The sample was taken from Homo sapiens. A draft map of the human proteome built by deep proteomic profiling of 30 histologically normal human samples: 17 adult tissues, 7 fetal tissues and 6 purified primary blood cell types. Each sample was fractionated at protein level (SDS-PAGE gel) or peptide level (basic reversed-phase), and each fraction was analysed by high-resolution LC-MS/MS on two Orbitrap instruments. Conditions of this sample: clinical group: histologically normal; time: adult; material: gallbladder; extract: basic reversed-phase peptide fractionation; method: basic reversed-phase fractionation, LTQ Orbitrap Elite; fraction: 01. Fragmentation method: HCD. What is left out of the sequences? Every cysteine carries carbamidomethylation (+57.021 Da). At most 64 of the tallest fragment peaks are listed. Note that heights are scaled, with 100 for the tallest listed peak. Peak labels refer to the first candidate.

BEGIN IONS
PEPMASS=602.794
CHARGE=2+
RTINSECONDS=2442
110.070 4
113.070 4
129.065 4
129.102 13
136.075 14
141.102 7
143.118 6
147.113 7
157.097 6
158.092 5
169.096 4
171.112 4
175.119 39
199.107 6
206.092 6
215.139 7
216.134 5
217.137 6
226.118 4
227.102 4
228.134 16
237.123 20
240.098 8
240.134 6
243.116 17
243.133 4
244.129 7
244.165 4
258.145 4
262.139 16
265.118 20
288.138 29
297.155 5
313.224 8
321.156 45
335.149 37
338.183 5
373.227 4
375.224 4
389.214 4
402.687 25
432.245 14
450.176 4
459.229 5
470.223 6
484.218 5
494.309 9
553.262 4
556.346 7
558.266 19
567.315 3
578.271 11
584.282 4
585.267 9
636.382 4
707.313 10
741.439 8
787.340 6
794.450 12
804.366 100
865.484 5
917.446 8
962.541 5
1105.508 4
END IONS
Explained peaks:
175.119  y1
335.149  y2
450.176  y3
578.271  y4
707.313  y5
804.366  y6
402.687  y6++
917.446  y7
459.229  y7++
1105.508  y9
553.262  y9++
157.097  b2
288.138  b3
158.092  y1-NH3
787.340  y6-NH3
129.102  a2
199.107  int(PE-CO)
216.134  int(KD-CO)
227.102  int(PE)
240.134  int(EK-H2O)
244.129  int(KD)
258.145  int(EK)
470.223  int(PEKD)
Proposed peptides: {"VGMLPEKDCR": "high, 99%"}
Molecular formula: C49H85N15O16S2
Monoisotopic mass: 1203.5740 Da
Share of listed intensity explained: 49%
Species: Homo sapiens
Order taken from the database: none